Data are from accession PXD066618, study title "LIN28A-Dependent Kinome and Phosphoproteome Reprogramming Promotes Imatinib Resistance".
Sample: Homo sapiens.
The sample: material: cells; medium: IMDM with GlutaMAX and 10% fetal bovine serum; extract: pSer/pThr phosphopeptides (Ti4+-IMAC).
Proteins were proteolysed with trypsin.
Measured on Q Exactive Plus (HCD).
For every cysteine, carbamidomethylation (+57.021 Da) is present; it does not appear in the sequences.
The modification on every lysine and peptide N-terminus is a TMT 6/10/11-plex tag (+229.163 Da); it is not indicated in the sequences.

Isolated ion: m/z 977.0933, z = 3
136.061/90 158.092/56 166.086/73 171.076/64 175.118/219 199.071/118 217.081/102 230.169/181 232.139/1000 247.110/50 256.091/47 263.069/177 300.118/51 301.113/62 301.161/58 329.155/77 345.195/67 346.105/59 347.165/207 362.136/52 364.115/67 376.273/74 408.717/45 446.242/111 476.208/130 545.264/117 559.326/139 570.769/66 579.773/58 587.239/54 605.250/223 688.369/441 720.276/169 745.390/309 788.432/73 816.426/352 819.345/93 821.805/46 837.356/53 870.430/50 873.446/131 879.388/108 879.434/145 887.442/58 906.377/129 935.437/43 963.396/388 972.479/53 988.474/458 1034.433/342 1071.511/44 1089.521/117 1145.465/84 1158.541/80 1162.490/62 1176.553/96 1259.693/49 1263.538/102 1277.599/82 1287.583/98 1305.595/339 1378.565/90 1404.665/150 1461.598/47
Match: DTLEGAGDTSEVM[+15.9949]DTQAGSVDEEN[+0.9840]GR
Posterior probability: 0.99
Other candidates: none found
Modified residues: oxidation on M13 and deamidation on N24 | Monoisotopic mass: 2928.2617 Da | Error: -1.3 ppm | Bonds covered: 25 of 25 | Protein's organism: Homo sapiens | Measured neutral mass: 2928.258 Da
Matched peaks:
mz,ion
158.092,y1-NH3
175.118,y1
199.071,int. DT-H2O
217.081,int. DT
230.169,whole tag
232.139,y2
247.110,int. VM[+15.9949]
263.069,int. M[+15.9949]D
301.113,int. GAGD
329.155,y3-H2O
345.195,b1
346.105,int. M[+15.9949]DT-H2O
347.165,y3
362.136,int. VM[+15.9949]D
364.115,int. M[+15.9949]DT
446.242,b2
476.208,y4
559.326,b3
587.239,y5-H2O
605.250,y5
688.369,b4
720.276,y6
745.390,b5
788.432,a6
816.426,b6
819.345,y7
873.446,b7
906.377,y8
963.396,y9
988.474,b8
1034.433,y10
1071.511,b9-H2O
1089.521,b9
1145.465,y11-NH3
1158.541,b10-H2O
1162.490,y11
1176.553,b10
1263.538,y12
1277.599,a11
1287.583,b11-H2O
1305.595,b11
1378.565,y13
1404.665,b12
1461.598,y14-CH4SO